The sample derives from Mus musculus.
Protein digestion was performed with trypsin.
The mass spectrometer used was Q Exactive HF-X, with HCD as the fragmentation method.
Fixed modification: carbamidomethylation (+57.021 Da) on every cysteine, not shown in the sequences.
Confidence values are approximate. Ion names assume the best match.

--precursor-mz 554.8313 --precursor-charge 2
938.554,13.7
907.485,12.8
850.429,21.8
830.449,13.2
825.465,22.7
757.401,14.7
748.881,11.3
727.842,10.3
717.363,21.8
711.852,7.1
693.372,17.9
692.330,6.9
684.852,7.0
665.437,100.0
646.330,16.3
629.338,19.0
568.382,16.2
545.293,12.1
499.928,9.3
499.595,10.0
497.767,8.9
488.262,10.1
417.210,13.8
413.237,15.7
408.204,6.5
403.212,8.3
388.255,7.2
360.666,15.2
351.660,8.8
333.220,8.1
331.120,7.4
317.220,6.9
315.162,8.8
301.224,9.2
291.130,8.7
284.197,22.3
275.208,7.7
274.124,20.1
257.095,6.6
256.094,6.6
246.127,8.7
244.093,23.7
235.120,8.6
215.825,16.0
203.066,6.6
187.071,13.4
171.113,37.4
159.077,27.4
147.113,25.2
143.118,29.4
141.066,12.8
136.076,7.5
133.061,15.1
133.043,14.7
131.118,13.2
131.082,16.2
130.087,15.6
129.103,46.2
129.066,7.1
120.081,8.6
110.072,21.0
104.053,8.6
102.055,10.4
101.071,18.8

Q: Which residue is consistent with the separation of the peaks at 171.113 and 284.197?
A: Gap 113.084: leucine or isoleucine (L/I), residue mass 113.084.

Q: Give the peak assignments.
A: [(147.113, "y1 +K"), (275.208, "y2 +K"), (568.382, "y5 +PPV"), (665.437, "y6 +P"), (333.220, "y6(2+)"), (825.465, "y7 +C"), (413.237, "y7(2+)"), (938.554, "y8 +L"), (171.113, "b2 +AV"), (284.197, "b3 +L"), (129.103, "y1-18"), (130.087, "y1-17"), (143.118, "a2"), (133.043, "imm. C(cam)")]

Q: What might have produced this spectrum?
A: AVLCPPPVKK
Probability correct: 99%
Lower-ranked matches: n/a
Looks chimeric with: HALHCTILASAGQQR [z=3] - y4 488.262, y6 646.330, y7 717.363, y8 830.449